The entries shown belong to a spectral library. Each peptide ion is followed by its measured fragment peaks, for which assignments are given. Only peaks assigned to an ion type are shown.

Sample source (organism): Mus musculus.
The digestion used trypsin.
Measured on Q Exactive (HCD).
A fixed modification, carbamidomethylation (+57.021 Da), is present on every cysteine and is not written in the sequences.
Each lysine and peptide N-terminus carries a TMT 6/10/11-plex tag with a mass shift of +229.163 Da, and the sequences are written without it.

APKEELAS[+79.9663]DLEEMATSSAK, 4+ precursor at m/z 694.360
230.171	78	intact tag
259.093	7	EE internal
273.213	12	a(1)
301.207	16	b(1)
376.276	65	y(1)
442.786	10	b(4)^2
447.314	33	y(2)
507.307	25	b(5)^2
517.319	5	y(3)-NH3
534.345	31	y(3)
563.848	16	b(6)^2
599.366	12	b(7)^2
621.379	24	y(4)
633.877	12	b(8)-H3PO4^2
691.391	100	b(9)-H3PO4^2
722.425	17	y(5)
740.379	10	b(9)^2
747.932	18	b(10)-H3PO4^2
793.464	11	y(6)
812.453	41	b(11)-H3PO4^2
876.978	37	b(12)-H3PO4^2
925.967	7	b(12)^2
Assignment confidence: confident

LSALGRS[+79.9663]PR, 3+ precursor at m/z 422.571
157.109	5	y(1)-H2O
158.093	13	y(1)-NH3
159.077	4	SA internal
175.119	84	y(1)
230.171	57	intact tag
254.161	7	y(2)-H2O
255.146	18	y(2)-NH3
272.172	100	y(2)
315.260	17	a(1)
341.194	10	y(3)-H3PO4
343.255	27	b(1)
389.911	20	prec-H3PO4^3
402.292	9	a(2)
412.277	14	b(2)-H2O
413.239	7	y(8)-H3PO4^2
414.270	12	b(6)^2
430.287	66	b(2)
448.779	6	b(7)-H3PO4^2
473.330	27	a(3)
483.313	10	b(3)-H2O
501.324	71	b(3)
537.290	19	b(8)-H2O^2
614.409	17	b(4)
671.429	12	b(5)
Assignment confidence: confident